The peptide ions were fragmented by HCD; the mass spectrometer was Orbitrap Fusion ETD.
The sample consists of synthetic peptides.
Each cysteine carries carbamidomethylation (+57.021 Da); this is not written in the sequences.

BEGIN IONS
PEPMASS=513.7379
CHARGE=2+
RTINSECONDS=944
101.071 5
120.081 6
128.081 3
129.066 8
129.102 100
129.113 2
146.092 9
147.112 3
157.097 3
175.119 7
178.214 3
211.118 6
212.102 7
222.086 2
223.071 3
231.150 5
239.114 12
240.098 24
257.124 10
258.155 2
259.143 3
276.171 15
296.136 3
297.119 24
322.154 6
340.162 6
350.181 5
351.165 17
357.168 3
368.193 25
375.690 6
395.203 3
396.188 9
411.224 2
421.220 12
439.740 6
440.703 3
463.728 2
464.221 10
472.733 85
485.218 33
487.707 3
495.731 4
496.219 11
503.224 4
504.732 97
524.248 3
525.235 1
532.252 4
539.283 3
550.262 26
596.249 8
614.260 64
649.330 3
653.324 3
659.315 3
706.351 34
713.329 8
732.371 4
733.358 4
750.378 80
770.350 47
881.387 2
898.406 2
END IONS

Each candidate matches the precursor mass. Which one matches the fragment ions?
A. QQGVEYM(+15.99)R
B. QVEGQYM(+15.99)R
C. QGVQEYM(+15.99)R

Option A.

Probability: 99%
Fragment matches: 101.071 = a1, 129.102 = internal GV-28, 129.113 = immonium R, 157.097 = internal GV, 175.119 = y1, 239.114 = b2-18, 240.098 = b2-17, 257.124 = b2, 258.155 = y2-64, 296.136 = b3-18, 297.119 = b3-17, 322.154 = y2, 357.168 = y5(2+), 395.203 = b4-18, 396.188 = b4-17, 421.220 = y3-64, 440.703 = y7-18(2+), 485.218 = y3, 504.732 = parent-18(2+), 524.248 = b5-18, 525.235 = b5-17, 550.262 = y4-64, 596.249 = y4-18, 614.260 = y4, 649.330 = y5-64, 706.351 = y6-64, 713.329 = y5, 770.350 = y6, 881.387 = y7-17, 898.406 = y7